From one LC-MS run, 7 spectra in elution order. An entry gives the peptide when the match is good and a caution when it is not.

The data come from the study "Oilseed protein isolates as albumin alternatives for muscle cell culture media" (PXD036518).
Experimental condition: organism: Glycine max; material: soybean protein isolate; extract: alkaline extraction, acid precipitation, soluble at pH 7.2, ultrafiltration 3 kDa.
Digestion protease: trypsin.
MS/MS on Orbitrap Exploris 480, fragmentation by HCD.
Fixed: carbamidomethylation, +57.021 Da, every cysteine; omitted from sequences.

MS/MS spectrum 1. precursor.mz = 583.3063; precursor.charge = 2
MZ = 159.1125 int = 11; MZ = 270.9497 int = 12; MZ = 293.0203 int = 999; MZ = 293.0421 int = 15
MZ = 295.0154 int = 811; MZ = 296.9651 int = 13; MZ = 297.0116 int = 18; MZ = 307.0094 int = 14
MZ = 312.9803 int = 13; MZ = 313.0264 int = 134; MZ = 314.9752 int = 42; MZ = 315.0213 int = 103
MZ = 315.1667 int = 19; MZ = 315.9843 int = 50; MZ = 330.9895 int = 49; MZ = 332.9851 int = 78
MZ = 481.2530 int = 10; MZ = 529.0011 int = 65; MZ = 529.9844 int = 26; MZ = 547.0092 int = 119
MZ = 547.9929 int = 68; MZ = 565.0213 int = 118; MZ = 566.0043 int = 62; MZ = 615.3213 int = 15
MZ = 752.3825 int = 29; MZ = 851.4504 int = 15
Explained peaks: 159.1125 (a2), 315.1667 (b3), 481.2530 (y8-H2O^2), 615.3213 (y5), 752.3825 (y6), 851.4504 (y7)
Peptide: SVQVHTTTHR
Estimated confidence: 0.75
Could also be: other (0.25)

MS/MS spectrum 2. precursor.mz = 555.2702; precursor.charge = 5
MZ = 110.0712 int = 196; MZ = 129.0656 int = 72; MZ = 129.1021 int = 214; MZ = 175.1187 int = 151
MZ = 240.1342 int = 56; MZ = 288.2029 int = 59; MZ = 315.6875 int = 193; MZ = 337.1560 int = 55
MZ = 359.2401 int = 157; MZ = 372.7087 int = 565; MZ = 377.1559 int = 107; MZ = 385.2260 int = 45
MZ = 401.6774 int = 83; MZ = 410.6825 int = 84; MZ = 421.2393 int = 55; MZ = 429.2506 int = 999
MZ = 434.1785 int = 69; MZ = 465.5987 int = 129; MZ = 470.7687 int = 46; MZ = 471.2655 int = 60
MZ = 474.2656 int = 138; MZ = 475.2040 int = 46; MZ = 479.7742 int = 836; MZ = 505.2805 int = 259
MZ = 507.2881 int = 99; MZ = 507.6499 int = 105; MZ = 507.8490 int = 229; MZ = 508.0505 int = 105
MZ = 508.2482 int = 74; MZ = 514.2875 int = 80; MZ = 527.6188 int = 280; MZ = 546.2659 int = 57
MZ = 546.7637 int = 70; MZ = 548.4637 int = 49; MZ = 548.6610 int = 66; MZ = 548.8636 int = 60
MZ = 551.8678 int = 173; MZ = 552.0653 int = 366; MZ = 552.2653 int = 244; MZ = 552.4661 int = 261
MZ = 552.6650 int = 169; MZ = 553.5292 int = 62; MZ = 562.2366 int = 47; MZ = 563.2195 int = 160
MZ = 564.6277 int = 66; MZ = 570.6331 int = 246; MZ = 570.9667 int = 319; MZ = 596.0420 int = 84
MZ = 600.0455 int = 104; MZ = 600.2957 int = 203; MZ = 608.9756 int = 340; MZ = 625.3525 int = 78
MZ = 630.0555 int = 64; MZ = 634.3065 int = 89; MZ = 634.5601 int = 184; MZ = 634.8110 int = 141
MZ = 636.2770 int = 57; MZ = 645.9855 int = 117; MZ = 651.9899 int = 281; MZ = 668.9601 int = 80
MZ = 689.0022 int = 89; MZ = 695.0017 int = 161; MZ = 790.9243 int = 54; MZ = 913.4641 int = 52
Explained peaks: 110.0712 (immonium H), 175.1187 (y1), 377.1559 (b3-NH3), 385.2260 (y6^2), 401.6774 (b7-NH3^2), 434.1785 (b4-NH3), 465.5987 (y11^3), 507.2881 (y8^2), 527.6188 (y13^3), 551.8678 (p-NH3^5), 552.0653 (p-NH3^5 13C), 552.2653 (p-NH3^5 13C2), 552.4661 (p-NH3^5 13C3), 562.2366 (b5-H2O), 563.2195 (b5-NH3), 570.6331 (y14^3), 570.9667 (y14^3 13C), 608.9756 (y15^3), 625.3525 (y10-NH3^2), 651.9899 (y16^3), 689.0022 (y17^3), 790.9243 (y13^2)
Peptide: QQHGEKE[Dehydrated]EDEGEQPRPFPFPRPR
Estimated confidence: 0.10
Could also be: QQHGEKEE[Dehydrated]DEGEQPRPFPFPRPR (0.10); QQHGEKEED[Dehydrated]EGEQPRPFPFPRPR (0.10); QQHGEKEEDE[Dehydrated]GEQPRPFPFPRPR (0.10); other (0.60)
Too few site-determining ions to place the modification firmly.

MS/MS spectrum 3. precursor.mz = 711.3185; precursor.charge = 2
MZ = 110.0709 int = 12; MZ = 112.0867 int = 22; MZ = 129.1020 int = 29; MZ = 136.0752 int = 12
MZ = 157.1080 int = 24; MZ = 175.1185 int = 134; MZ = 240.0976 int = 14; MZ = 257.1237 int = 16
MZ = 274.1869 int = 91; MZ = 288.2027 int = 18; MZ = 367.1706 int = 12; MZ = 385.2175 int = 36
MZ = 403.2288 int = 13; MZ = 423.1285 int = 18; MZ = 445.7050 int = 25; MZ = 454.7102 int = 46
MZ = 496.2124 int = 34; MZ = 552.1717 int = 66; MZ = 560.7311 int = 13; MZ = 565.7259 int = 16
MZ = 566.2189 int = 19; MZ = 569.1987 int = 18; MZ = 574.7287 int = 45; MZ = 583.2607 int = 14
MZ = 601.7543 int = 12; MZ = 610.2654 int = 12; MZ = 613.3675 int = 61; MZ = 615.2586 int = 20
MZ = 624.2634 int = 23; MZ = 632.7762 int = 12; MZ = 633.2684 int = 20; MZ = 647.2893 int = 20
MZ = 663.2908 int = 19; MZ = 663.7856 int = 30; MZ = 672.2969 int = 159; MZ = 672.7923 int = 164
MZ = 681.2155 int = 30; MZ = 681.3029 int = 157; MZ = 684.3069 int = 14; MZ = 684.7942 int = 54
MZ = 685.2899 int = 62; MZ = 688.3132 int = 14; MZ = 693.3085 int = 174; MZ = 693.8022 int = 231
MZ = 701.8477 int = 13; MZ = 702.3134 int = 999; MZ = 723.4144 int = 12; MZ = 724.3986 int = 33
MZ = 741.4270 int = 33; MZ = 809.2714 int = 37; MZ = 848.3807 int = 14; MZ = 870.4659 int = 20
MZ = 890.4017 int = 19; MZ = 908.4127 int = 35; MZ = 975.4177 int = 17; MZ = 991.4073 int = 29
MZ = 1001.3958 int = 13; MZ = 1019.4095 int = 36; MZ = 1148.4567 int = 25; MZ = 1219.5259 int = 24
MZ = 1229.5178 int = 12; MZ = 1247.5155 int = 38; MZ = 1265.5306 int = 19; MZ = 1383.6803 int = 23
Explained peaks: 112.0867 (immonium R-NH3), 157.1080 (y1-H2O), 175.1185 (y1), 240.0976 (b2-NH3), 257.1237 (b2), 274.1869 (y2), 367.1706 (b3-H2O), 385.2175 (y3-H2O), 403.2288 (y3), 552.1717 (b4), 583.2607 (y9^2), 613.3675 (y5), 647.2893 (y10^2), 681.2155 (b5), 702.3134 (p-H2O^2), 723.4144 (y6-H2O), 724.3986 (y6-NH3), 741.4270 (y6), 809.2714 (b6), 870.4659 (y7), 991.4073 (a8), 1001.3958 (b8-H2O), 1019.4095 (b8), 1148.4567 (b9), 1219.5259 (a10), 1229.5178 (b10-H2O), 1247.5155 (b10)
Peptide: QQQEEQPLEVR with a calcium ion in place of two protons (+37.947 Da); the site is not settled
Estimated confidence: 0.90

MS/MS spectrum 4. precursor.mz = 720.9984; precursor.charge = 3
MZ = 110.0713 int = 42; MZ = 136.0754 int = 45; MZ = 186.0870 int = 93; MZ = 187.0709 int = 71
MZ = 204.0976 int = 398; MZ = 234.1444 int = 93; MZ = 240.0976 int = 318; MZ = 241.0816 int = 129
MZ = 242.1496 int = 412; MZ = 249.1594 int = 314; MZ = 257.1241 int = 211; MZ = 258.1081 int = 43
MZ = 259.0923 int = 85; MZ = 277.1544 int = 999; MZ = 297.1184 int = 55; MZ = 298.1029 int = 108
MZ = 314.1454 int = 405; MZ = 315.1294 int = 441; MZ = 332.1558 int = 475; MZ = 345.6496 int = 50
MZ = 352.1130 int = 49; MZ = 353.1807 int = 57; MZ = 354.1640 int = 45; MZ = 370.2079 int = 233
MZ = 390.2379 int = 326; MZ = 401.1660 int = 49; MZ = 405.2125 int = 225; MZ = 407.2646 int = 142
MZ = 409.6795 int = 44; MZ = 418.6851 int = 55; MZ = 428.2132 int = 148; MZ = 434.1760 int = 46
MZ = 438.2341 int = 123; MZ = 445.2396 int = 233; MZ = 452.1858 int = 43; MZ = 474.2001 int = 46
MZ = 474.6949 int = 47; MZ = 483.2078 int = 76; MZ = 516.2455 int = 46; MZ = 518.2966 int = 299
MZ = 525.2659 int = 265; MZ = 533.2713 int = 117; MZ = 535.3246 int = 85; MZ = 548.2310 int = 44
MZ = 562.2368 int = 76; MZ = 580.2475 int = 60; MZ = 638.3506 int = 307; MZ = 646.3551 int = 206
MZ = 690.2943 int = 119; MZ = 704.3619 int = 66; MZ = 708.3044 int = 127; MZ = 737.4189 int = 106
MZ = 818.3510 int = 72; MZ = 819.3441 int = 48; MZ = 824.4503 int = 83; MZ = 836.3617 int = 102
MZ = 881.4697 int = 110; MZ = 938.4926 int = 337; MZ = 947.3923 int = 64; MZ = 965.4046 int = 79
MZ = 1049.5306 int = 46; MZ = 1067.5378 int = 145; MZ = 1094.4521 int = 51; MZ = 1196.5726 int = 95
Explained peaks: 110.0713 (immonium H), 187.0709 (b2), 234.1444 (y2), 297.1184 (b3-H2O), 298.1029 (b3-NH3), 315.1294 (b3), 345.6496 (b6-H2O^2), 405.2125 (internal LSGF), 409.6795 (b7-H2O^2), 418.6851 (b7^2), 434.1760 (b4-H2O), 438.2341 (y4), 452.1858 (b4), 474.2001 (b8-H2O^2), 474.6949 (b8-NH3^2), 483.2078 (b8^2), 525.2659 (y5), 562.2368 (b5-H2O), 580.2475 (b5), 638.3506 (y6), 690.2943 (b6-H2O), 708.3044 (b6), 737.4189 (y7), 818.3510 (b7-H2O), 819.3441 (b7-NH3), 824.4503 (y8), 836.3617 (b7), 881.4697 (y9), 938.4926 (y10), 947.3923 (b8-H2O), 965.4046 (b8), 1049.5306 (y11-H2O), 1067.5378 (y11), 1094.4521 (b9), 1196.5726 (y12)
Peptide: Q[Deamidated]GQHQQQEEEGGSVLSGFSK
Estimated confidence: 0.90
Could also be: QGQ[Deamidated]HQQQEEEGGSVLSGFSK (0.05)
Too few site-determining ions to place the modification firmly.

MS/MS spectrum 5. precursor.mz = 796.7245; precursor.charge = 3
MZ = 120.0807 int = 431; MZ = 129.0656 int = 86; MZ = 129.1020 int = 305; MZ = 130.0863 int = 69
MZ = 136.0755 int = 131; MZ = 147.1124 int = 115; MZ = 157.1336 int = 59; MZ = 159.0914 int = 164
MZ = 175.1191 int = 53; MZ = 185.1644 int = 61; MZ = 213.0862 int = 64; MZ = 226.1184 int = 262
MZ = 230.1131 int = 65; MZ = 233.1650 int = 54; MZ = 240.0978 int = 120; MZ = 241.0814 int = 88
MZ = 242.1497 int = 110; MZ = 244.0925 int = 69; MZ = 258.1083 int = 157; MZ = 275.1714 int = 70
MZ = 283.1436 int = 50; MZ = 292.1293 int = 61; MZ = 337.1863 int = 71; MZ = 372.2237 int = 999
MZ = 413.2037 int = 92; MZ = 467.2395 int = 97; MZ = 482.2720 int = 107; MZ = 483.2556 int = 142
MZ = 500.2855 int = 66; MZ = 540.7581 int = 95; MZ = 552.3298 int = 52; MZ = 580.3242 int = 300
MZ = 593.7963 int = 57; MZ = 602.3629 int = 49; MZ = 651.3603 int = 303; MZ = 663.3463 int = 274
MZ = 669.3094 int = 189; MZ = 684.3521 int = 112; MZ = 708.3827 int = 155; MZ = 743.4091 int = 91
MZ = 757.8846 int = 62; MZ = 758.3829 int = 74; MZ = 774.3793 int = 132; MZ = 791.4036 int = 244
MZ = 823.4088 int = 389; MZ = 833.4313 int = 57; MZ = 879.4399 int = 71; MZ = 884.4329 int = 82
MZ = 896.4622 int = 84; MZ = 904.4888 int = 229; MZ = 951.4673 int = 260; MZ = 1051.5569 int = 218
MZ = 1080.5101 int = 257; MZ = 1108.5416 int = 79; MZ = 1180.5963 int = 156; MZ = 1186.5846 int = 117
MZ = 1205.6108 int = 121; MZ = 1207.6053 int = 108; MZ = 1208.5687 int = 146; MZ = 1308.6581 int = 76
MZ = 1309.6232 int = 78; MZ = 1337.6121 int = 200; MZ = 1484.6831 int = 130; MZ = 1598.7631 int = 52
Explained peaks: 120.0807 (immonium F), 129.0656 (internal AG), 129.1020 (y1-H2O), 130.0863 (y1-NH3), 136.0755 (immonium Y), 147.1124 (y1), 226.1184 (internal QP), 230.1131 (internal QE-CO), 240.0978 (internal QE-H2O), 242.1497 (internal LQ), 244.0925 (internal N[Deamidated]Q), 258.1083 (internal QE), 275.1714 (y2), 292.1293 (internal QY), 372.2237 (y3), 467.2395 (b3), 482.2720 (y4-H2O), 483.2556 (y4-NH3), 500.2855 (y4), 540.7581 (b9^2), 552.3298 (a4), 580.3242 (b4), 651.3603 (b5), 663.3463 (y5), 669.3094 (b11^2), 708.3827 (b6), 774.3793 (y6-NH3), 791.4036 (y6), 823.4088 (b7), 904.4888 (y7), 951.4673 (b8), 1051.5569 (y8), 1080.5101 (b9), 1180.5963 (y9), 1208.5687 (b10), 1308.6581 (y10), 1309.6232 (a11), 1337.6121 (b11), 1484.6831 (b12)
Peptide: RFYLAGN[Deamidated]QEQEFLQYQPQK
Estimated confidence: 0.99

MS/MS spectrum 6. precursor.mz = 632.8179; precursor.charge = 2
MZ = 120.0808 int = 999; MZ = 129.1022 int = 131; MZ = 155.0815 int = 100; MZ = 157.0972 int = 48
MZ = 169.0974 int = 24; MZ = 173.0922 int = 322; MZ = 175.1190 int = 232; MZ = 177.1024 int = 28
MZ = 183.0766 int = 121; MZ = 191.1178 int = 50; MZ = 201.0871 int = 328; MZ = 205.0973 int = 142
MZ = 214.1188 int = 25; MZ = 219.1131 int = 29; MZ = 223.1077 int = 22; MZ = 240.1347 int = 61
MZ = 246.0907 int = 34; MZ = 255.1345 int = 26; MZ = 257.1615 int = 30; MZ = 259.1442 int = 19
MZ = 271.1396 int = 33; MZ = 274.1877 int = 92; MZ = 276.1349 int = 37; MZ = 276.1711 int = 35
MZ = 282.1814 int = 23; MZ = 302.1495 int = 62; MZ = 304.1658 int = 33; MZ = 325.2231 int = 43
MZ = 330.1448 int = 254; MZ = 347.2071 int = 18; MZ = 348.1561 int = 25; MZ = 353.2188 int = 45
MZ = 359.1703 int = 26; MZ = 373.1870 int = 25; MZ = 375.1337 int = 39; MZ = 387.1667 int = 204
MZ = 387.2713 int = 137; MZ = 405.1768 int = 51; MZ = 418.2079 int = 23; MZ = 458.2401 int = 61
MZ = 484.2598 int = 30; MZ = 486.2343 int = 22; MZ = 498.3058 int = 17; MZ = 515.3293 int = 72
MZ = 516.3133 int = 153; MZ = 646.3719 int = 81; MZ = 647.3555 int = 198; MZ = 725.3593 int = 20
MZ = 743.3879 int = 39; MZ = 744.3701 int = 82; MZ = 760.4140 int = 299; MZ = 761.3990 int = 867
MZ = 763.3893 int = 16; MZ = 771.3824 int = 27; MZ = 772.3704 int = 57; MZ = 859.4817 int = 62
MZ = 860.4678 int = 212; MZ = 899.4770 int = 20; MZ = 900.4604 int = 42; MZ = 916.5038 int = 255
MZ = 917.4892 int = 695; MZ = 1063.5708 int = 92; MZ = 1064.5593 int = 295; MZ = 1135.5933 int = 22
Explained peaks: 120.0808 (immonium F), 129.1022 (internal GV-CO), 157.0972 (internal GV), 173.0922 (a2), 175.1190 (y1), 177.1024 (internal FG-CO), 183.0766 (b2-H2O), 191.1178 (internal AF-CO), 201.0871 (b2), 205.0973 (internal FG), 214.1188 (internal VN), 219.1131 (internal AF), 246.0907 (internal NM), 257.1615 (y2-NH3), 271.1396 (internal GVN), 274.1877 (y2), 276.1349 (internal AFG), 304.1658 (internal FGV), 330.1448 (b3-H2O), 348.1561 (b3), 375.1337 (internal NMQ[Deamidated]), 387.1667 (b4-H2O), 387.2713 (y3), 405.1768 (b4), 418.2079 (internal FGVN), 486.2343 (b5-H2O), 498.3058 (y4-H2O), 516.3133 (y4), 647.3555 (y5), 744.3701 (y6-NH3), 761.3990 (y6), 860.4678 (y7), 900.4604 (y8-NH3), 917.4892 (y8), 1064.5593 (y9), 1135.5933 (y10)
Peptide: EAFGVNMQ[Deamidated]IVR
Estimated confidence: 0.55
Could also be: EAFGVN[Deamidated]MQIVR (0.40)
Too few site-determining ions to place the modification firmly.

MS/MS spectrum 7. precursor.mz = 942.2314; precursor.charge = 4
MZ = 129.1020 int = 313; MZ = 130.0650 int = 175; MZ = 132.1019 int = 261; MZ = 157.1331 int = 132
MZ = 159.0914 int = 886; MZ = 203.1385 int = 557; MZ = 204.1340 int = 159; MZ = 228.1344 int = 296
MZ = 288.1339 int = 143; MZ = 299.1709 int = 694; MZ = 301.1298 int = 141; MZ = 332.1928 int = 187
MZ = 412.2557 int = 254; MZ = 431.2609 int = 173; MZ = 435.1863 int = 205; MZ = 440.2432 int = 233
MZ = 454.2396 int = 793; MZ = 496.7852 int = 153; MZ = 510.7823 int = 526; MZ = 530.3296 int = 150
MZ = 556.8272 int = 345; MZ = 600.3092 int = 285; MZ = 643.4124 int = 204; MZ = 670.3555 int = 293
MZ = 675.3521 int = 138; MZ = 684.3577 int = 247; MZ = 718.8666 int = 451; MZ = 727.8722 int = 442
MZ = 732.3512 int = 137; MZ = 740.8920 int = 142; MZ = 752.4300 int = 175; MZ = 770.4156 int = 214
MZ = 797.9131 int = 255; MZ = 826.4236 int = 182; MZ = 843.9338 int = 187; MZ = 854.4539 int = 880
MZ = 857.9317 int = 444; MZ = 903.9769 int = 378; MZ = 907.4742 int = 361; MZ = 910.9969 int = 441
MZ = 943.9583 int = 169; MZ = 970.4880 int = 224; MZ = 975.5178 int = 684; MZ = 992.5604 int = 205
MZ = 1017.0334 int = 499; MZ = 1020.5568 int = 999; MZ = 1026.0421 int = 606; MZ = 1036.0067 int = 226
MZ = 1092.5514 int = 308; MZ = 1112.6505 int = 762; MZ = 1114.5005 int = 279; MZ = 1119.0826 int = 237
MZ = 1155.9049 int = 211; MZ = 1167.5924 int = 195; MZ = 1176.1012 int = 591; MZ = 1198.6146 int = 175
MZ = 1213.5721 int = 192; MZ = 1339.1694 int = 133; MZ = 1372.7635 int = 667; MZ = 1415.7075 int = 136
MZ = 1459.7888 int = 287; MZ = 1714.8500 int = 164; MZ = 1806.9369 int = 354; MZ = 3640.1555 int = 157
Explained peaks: 132.1019 (y1), 159.0914 (immonium W), 203.1385 (y2), 228.1344 (b2), 299.1709 (b3), 412.2557 (b4), 454.2396 (internal PNNK), 684.3577 (b19^3), 740.8920 (b13^2), 752.4300 (b7), 797.9131 (b15^2), 854.4539 (b16^2), 910.9969 (b17^2), 975.5178 (b18^2), 1017.0334 (b19-H2O^2), 1026.0421 (b19^2), 1119.0826 (b20^2), 1167.5924 (b21-NH3^2), 1176.1012 (b21^2), 1415.7075 (y13)
Peptide: LNALKPDNRIESEGGLIETWNPNNKPFQCAGVAL
Estimated confidence: 0.90